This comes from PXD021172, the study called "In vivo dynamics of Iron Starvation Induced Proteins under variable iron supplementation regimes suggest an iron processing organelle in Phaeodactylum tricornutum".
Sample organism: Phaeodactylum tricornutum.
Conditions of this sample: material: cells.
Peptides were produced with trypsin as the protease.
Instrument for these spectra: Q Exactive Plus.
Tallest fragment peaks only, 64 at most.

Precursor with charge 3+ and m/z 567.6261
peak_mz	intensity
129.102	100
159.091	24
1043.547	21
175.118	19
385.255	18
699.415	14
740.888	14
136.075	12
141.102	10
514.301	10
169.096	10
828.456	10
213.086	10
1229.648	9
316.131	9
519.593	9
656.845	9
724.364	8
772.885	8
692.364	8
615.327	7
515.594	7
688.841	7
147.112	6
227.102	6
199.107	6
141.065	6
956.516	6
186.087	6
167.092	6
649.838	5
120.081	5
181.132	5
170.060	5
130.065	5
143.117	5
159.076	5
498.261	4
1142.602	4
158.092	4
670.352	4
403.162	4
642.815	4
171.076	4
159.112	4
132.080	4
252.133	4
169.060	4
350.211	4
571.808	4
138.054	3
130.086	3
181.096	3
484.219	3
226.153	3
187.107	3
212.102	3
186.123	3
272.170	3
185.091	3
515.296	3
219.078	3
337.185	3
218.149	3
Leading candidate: [+43.0058]-IPAM[+15.9949]SVSQEGKEPLR
Assignment confidence: highly likely, 85%
Next best: none in contention
Cleavages seen: 12 of 14
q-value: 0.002
Protein match: Glutathione S-transferase (PHATRDRAFT_16982, B7GEA9)
Ions assigned: a1+ 129.102; int. PA-CO 141.102; y1-NH3+ 158.092; int. SV-CO 159.112; int. PA 169.096; y1+ 175.118; int. GK 186.123; int. SV 187.107; int. EP-CO 199.107; int. AM[+15.9949] 219.078; a2+ 226.153; int. EP 227.102; int. PAM[+15.9949] 316.131; y6++ 350.211; y3+ 385.255; int. PAM[+15.9949]S 403.162; y4+ 514.301; y14+++ 515.594; y10++ 571.808; y11++ 615.327; y12-CH4SO++ 656.845; y12++ 688.841; y13-CH4SO++ 692.364; y6+ 699.415; y13++ 724.364; y14-CH4SO++ 740.888; y14++ 772.885; y7+ 828.456; y8+ 956.516; y9+ 1043.547; y11+ 1229.648